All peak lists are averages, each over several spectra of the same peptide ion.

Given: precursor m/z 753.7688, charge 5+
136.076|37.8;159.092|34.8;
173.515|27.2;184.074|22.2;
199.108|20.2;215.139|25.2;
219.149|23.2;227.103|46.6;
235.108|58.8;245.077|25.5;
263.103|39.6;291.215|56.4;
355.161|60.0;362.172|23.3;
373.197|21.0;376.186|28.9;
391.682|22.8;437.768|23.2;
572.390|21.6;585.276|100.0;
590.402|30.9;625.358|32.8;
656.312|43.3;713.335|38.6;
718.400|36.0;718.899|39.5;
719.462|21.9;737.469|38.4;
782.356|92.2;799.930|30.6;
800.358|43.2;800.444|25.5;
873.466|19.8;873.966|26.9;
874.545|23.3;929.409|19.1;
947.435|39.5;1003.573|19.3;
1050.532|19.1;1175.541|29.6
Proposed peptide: (itraq4)-GNGPDAGSFLDFVDEPEQFYWFVEHFLSVK(itraq4)
Est. probability: 99%
Other contenders: none
PTMs: an iTRAQ 4-plex tag on the N-terminus and an iTRAQ 4-plex tag on K30; Molecular formula: C173[13C]6H246N38[15N]2O50; Explained intensity: 88%; Bonds covered: 17 of 29; From protein: High molecular weight rhoptry protein 3 (RhopH3, Q8I395); Residues: 52-81; Species: Plasmodium falciparum
Assignments: y(1) at 291.22, y(4) at 590.40, y(5) at 737.47, y(6)++ at 437.77, y(7) at 1003.57, y(9)++ at 625.36, y(10)++ at 718.40, y(11)++ at 799.93, y(12)++ at 873.47, y(15)++ at 1050.53, b(3) at 373.20, b(5) at 585.28, b(6) at 656.31, b(7) at 713.34, b(8) at 800.36, b(9) at 947.44, b(11) at 1175.54, y(4)-H2O at 572.39, y(5)-H2O at 719.46, b(8)-H2O at 782.36, internal EP-CO at 199.11, internal EP at 227.10, internal SF at 235.11, internal DE at 245.08, internal DF at 263.10, internal PEQ at 355.16, internal DFV at 362.17, internal FLD at 376.19, imm(Y) at 136.08, imm(W) at 159.09, y(10)++ 13C at 718.90, y(11)++ 13C at 800.44, y(12)++ 13C at 873.97

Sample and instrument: Sample source (organism): Plasmodium falciparum. How were the ions fragmented? By HCD.